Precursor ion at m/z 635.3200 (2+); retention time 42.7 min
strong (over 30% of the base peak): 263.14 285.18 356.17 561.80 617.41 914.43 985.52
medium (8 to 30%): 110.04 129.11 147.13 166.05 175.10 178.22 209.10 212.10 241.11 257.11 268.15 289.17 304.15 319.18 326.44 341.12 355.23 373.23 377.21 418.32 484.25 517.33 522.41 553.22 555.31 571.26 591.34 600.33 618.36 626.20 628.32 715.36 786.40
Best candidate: FHAQASPLENR (confidence 99%)
Mods: none; Formula: C55H84N18O17; Monoisotopic mass: 1268.6262 Da; Share of listed intensity explained: 62%; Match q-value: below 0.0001
Fragment annotation: b2 at 285.18, y9 at 985.52, y10 2+ at 561.80, b3 at 356.17, y8 at 914.43, y7 at 786.40, b2-NH3 at 268.15, imm. H at 110.04, y6 at 715.36, a2 at 257.11, y5 at 628.32, y2 at 289.17, y1 at 175.10, y3 at 418.32, b4 at 484.25, b5 at 555.31, p-H2O 2+ at 626.20

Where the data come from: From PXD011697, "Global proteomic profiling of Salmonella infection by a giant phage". Taxon: Salmonella phage SPN3US. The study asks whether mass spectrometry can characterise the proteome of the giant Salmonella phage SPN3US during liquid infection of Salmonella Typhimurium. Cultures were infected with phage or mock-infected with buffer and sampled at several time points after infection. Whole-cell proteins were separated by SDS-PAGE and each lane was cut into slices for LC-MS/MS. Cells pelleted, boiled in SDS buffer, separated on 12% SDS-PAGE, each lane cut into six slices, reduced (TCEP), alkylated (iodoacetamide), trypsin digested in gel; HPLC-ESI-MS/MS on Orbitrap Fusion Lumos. Sample conditions: material: cells; medium: M9CA medium with glucose. Digestion: trypsin. The mass spectrometer used for acquisition was Orbitrap Fusion Lumos. Fragment masses are of low resolution, good to about 0.5 m/z.